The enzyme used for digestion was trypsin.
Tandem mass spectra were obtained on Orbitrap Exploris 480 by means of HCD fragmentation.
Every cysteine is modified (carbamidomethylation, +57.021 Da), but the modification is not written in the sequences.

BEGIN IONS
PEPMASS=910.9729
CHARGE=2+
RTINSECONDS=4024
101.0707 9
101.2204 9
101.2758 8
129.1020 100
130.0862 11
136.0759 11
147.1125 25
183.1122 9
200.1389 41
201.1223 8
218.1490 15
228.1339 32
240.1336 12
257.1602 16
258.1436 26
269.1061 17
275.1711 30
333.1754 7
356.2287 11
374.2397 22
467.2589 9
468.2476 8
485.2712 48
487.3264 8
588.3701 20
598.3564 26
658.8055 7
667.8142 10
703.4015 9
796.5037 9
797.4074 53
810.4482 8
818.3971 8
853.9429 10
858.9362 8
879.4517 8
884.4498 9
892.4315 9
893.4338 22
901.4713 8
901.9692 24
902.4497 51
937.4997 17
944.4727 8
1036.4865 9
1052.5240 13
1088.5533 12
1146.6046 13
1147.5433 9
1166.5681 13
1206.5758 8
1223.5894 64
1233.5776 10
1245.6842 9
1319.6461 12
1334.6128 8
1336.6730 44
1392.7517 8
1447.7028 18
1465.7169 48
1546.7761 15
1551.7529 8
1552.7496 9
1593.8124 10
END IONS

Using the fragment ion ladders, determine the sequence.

Precursor m/z = 910.9729, charge = 2+, neutral mass = 1819.931 Da.

For the y series, read from the C-terminus and start from water plus a proton (19.018):
y1 147.1125: +128.0947 = K
y2 275.1711: +128.0586 = Q
y3 374.2397: +99.0686 = V
y4 487.3264: +113.0867 = L/I
y5 588.3701: +101.0437 = T
y6 703.4015: +115.0314 = D
y8 937.4997: +234.0982 = a mass that would fit A + Y, or F + S, or H + P
y9 1052.5240: +115.0243 = D
y10 1166.5681: +114.0441 = N
y11 1223.5894: +57.0213 = G
y12 1336.6730: +113.0836 = L/I
y13 1465.7169: +129.0439 = E
y14 1593.8124: +128.0955 = K
MH+ minus the last y ion: 227.13 = a mass that would fit A + R, or L/I + N, or Q + V

Starting from a proton (1.007), the b series reads from the N-terminus:
b2 228.1339: +227.1266 = a mass that would fit A + R, or L/I + N, or Q + V
b3 356.2287: +128.0948 = K
b4 485.2712: +129.0425 = E
b5 598.3564: +113.0852 = L/I
b 884.4498: +286.0934 = a gap, not read here
b 1233.5776: +349.1278 = a mass that would fit W + Y
b 1334.6128: +101.0352 = T
b 1447.7028: +113.0900 = L/I
b 1546.7761: +99.0733 = V
Taking water and the last b ion from MH+ leaves 256.15 = a mass that would fit K + Q

Putting the steps together: (227.1266 Da)KELGND(234.0982 Da)DTLVQK. This is not a full sequence. Leu and Ile weigh the same, so both are written L.

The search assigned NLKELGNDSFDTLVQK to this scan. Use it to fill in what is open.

227.1266: NL, 227.127 by calculation
234.0982: SF, 234.100 by calculation
Whole peptide: calculated 1819.932 Da, measured 1819.931.

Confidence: 99%
Assignments: 147.1125 [y1] | 275.1711 [y2] | 374.2397 [y3] | 487.3264 [y4] | 588.3701 [y5] | 703.4015 [y6] | 937.4997 [y8] | 1052.5240 [y9] | 1166.5681 [y10] | 1223.5894 [y11] | 1336.6730 [y12] | 1465.7169 [y13] | 1593.8124 [y14] | 797.4074 [y14++] | 853.9429 [y15++] | 228.1339 [b2] | 356.2287 [b3] | 485.2712 [b4] | 598.3564 [b5] | 884.4498 [b8] | 1233.5776 [b11] | 1334.6128 [b12] | 667.8142 [b12++] | 1447.7028 [b13] | 1546.7761 [b14] | 129.1020 [y1-H2O] | 130.0862 [y1-NH3] | 257.1602 [y2-H2O] | 258.1436 [y2-NH3] | 1319.6461 [y12-NH3] | 467.2589 [b4-H2O] | 468.2476 [b4-NH3] | 658.8055 [b12-H2O++] | 200.1389 [a2] | 901.9692 [prec-H2O++] | 101.0707 [Imm-Q]